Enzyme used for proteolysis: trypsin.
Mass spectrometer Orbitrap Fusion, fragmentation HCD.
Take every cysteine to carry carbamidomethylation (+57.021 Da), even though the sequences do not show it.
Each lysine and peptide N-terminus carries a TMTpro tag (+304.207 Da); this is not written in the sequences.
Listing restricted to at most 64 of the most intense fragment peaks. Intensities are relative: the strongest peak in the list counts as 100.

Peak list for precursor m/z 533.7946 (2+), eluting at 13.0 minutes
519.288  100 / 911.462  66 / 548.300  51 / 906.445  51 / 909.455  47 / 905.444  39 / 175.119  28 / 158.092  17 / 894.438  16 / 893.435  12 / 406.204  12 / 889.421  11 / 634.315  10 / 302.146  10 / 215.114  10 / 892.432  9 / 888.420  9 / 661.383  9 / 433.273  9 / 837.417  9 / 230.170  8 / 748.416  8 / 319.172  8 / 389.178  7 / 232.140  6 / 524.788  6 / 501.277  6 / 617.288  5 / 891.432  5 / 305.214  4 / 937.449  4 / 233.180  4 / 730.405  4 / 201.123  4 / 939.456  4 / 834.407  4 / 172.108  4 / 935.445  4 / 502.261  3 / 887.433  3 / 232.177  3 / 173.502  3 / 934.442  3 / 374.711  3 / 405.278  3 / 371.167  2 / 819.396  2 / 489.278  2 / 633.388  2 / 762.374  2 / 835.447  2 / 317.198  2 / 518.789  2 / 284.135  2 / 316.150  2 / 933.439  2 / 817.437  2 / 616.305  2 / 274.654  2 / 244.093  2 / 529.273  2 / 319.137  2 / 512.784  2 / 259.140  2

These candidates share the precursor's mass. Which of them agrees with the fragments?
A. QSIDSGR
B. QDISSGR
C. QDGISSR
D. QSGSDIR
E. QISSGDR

It's B: QDISSGR. Matched b and y ions by option: 8 for A, 11 for B, 5 for C, 3 for D and 4 for E.

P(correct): 99%
Labelled peaks: 158.092 -> y1-NH3, 175.119 -> y1, 201.123 -> internal IS, 215.114 -> y2-NH3, 232.140 -> y2, 302.146 -> y3-NH3, 305.214 -> tag ion, 316.150 -> internal DIS, 319.172 -> y3, 389.178 -> y4-NH3, 405.278 -> a1, 406.204 -> y4, 433.273 -> b1, 501.277 -> y5-H2O, 502.261 -> y5-NH3, 519.288 -> y5, 524.788 -> prec-H2O++, 548.300 -> b2, 616.305 -> y6-H2O, 617.288 -> y6-NH3, 633.388 -> a3, 634.315 -> y6, 661.383 -> b3, 730.405 -> b4-H2O, 748.416 -> b4, 817.437 -> b5-H2O, 835.447 -> b5